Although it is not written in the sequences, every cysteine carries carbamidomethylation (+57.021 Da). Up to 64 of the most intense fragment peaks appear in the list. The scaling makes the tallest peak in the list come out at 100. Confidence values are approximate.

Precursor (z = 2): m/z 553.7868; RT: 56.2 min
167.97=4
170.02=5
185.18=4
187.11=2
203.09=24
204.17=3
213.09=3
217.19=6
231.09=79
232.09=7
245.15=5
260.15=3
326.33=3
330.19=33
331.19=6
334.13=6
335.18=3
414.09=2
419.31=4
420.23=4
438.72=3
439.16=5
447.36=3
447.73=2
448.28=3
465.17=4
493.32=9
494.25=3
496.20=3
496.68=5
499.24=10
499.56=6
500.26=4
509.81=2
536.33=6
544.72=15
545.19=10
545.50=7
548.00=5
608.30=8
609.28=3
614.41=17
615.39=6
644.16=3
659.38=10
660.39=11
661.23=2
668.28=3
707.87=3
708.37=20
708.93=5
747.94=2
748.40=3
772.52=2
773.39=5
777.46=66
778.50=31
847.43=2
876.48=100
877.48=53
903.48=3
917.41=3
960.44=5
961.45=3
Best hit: TEVYDPAAIK
Assignment confidence: firm
Modified residues: none
Formula: C50H79N11O17
Monoisotopic mass: 1105.5655 Da
Cleavages seen: 6 of 9
Protein: Uncharacterized protein (AB1Y20_011073, A0AB34IPF2)
Residues: 1512-1521
Observed mass: 1105.559 Da
Annotation:
a2: 203.09
b2-H2O: 213.09
b2: 231.09
y2: 260.15
b3: 330.19
a4: 465.17
b4: 493.32
b4 13C: 494.25
y5: 499.24
p-H2O^2+: 544.72
b5: 608.30
b5 13C: 609.28
y6: 614.41
y6 13C: 615.39
a7: 748.40
y7: 777.46
y7 13C: 778.50
b8: 847.43
y8: 876.48
y8 13C: 877.48
b9: 960.44
b9 13C: 961.45

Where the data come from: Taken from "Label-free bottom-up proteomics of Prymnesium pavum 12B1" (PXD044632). The sample analysed here came from Prymnesium parvum. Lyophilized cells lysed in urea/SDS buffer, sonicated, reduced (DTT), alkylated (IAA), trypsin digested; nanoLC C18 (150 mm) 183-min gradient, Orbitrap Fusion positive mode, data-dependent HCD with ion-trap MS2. Experimental condition: strain: 12B1; material: lyophilized cell pellet; extract: tryptic peptides (urea/SDS lysate). Cleaved with trypsin. Instrument: Orbitrap Fusion; fragmentation: CID. Expect fragment mass errors of up to 0.5 m/z.